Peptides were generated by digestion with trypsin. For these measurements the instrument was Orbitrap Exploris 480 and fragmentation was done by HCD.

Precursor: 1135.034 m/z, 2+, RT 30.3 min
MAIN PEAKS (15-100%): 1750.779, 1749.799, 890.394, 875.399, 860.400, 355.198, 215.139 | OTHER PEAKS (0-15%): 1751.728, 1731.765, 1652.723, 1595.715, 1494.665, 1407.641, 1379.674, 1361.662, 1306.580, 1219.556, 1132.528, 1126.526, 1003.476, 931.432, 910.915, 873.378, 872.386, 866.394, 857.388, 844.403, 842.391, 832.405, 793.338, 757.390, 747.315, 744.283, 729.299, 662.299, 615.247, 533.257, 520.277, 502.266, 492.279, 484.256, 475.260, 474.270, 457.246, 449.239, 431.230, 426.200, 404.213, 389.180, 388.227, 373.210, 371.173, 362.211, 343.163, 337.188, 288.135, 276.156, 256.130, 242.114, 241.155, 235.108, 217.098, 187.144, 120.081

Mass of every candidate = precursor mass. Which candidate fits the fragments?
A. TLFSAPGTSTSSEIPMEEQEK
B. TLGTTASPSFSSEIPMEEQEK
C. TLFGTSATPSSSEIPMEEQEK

A, i.e. TLFSAPGTSTSSEIPMEEQEK.

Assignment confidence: 99%
Ions assigned:
120.081: F immonium
187.144: a2
215.139: b2
217.098: internal FS-18
235.108: internal FS
256.130: internal SAP
276.156: y2
343.163: internal PGTS
362.211: b3
404.213: y3
431.230: b4-18
449.239: b4
492.279: a5
502.266: b5-18
520.277: b5
533.257: y4
615.247: internal PMEEQ
662.299: y5
744.283: internal PMEEQE
757.390: b8-18
793.338: y6
866.394: y16-18^2
872.386: y7-18
873.378: y7-17
875.399: y16^2
890.394: y7
910.915: y17^2
1003.476: y8
1126.526: p-17^2
1132.528: y9
1219.556: y10
1306.580: y11
1361.662: b14-18
1379.674: b14
1407.641: y12
1494.665: y13
1595.715: y14
1652.723: y15
1731.765: y16-18
1749.799: y16